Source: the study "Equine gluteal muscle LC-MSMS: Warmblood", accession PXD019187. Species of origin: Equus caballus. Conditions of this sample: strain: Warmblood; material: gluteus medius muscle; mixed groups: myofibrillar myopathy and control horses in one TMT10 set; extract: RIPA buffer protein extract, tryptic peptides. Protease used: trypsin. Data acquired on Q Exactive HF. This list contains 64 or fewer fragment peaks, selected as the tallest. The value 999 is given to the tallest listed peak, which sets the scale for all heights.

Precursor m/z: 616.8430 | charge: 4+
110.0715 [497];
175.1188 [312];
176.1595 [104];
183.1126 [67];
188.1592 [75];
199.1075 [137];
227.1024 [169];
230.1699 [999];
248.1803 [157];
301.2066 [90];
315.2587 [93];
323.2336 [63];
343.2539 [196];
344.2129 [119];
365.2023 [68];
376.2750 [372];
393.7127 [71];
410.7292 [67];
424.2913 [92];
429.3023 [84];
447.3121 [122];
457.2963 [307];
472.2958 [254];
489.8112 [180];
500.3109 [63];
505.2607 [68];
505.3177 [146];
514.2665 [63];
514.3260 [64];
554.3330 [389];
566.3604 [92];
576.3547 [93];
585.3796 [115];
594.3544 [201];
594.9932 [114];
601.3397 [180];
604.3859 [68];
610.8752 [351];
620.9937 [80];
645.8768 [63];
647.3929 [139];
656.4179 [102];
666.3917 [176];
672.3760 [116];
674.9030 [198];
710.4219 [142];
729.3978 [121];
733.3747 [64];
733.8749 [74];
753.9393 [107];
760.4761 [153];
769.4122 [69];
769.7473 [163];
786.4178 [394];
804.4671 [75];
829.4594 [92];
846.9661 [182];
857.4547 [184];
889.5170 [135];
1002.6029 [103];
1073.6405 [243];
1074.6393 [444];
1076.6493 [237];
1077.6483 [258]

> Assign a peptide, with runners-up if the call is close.
1. (+229.16)-LEEAGGATSAQIEMNK(+229.16)K(+229.16) (confidence 0.99)

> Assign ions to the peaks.
230.1699	whole tag
315.2587	a1
343.2539	b1
376.2750	y1
424.2913	y3²⁺
472.2958	b2
489.8112	y4²⁺
554.3330	y5²⁺
601.3397	b3
610.8752	y6²⁺
666.3917	y7-NH3²⁺
672.3760	b4
674.9030	y7²⁺
710.4219	y8²⁺
729.3978	b5
753.9393	y9²⁺
786.4178	b6
804.4671	y10²⁺
829.4594	a7
857.4547	b7

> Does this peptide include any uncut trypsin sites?
Cleavage did not occur after K16; the total is 1.

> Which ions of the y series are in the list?
y1, y3, y4, y5, y6, y7, y8, y9 and y10.

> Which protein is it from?
Myosin-2 (MYH2, Q8MJV1), residues 1152 to 1168; number of other genes with the same peptide: 1.

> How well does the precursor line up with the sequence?
With a calculated m/z of 616.8476, the error comes to -7.4 ppm.